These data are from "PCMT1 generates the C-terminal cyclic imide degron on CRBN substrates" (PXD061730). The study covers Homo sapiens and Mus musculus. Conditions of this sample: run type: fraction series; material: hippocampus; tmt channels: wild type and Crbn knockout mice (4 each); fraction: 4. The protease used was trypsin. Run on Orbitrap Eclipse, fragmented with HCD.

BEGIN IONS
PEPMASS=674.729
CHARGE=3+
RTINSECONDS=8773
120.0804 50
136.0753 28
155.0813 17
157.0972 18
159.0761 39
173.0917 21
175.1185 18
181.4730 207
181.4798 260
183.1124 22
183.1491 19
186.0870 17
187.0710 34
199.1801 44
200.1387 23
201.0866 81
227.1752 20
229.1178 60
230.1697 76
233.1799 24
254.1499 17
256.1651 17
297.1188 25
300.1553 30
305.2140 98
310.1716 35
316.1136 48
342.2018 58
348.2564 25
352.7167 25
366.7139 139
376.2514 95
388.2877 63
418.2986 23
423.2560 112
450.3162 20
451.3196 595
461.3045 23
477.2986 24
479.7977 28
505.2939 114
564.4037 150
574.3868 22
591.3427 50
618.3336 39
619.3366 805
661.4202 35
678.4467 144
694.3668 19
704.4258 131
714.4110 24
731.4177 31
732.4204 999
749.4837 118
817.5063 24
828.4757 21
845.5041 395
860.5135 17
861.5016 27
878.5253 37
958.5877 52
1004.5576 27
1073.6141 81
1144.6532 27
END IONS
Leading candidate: [TMTpro]-AENLLLDAEANIK[TMTpro]
Estimated confidence: 99%
Modifications: a TMTpro tag on the N-terminus and a TMTpro tag on K13
Chemical formula: C77[13C]14H154N18[15N]4O28
Bonds covered: 12 of 12
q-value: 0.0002
Observed mass: 2021.165 Da
Fragment matches: DA-28 internal at 159.08 | AE-28 internal at 173.09 | AN internal at 186.09 | DA internal at 187.07 | LL-28 internal at 199.18 | AE internal at 201.09 | LL internal at 227.18 | LD internal at 229.12 | LDA internal at 300.16 | intact tag at 305.21 | DAE internal at 316.11 | LLD internal at 342.20 | a1 at 348.26 | b1 at 376.25 | y1 at 451.32 | a2 at 477.30 | b2 at 505.29 | y2 at 564.40 | a3 at 591.34 | b3 at 619.34 | y3-17 at 661.42 | y3 at 678.45 | a4 at 704.43 | b4-18 at 714.41 | b4 at 732.42 | y4 at 749.48 | a5 at 817.51 | b5-17 at 828.48 | b5 at 845.50 | y5-18 at 860.51 | y5-17 at 861.50 | y5 at 878.53 | b6 at 958.59 | b7 at 1073.61 | b8 at 1144.65